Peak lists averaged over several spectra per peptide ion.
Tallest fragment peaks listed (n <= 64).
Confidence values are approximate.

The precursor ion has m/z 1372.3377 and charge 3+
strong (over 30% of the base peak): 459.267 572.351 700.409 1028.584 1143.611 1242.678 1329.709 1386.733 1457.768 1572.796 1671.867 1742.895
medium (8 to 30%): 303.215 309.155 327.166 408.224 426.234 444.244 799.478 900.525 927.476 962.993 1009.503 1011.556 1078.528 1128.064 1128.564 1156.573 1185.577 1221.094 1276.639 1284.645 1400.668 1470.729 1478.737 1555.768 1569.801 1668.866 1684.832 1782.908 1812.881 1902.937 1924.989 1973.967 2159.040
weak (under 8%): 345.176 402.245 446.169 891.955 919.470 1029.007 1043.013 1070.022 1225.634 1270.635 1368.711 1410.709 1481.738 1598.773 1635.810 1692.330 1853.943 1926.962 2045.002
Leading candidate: ETTPTTVN[Deamidated]GGTVHFKGEVVN[Deamidated]AAC[Carbamidomethyl]AVDAGSVDQTVQLGQVR [high]
Intensity explained: 65%
Backbone bonds with an ion: 20 of 39
Order taken from the database: E1-N8, G9-V12, H13-N20, Q38-R40
Fragment assignments: 402.245 y3, 459.267 y4, 572.351 y5, 700.409 y6, 799.478 y7, 900.525 y8, 1028.584 y9, 1143.611 y10, 1242.678 y11, 1329.709 y12, 1386.733 y13, 1457.768 y14, 1572.796 y15, 1671.867 y16, 1742.895 y17, 1902.937 y18, 1973.967 y19, 2045.002 y20, 1478.737 y28^2, 1635.810 y32^2, 1011.556 y9-17, 1368.711 y13-18, 1555.768 y15-17, 1598.773 y31-17^2, 446.169 int(C[Carbamidomethyl]AVD)

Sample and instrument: organism=Escherichia coli. Fragmentation mode: HCD.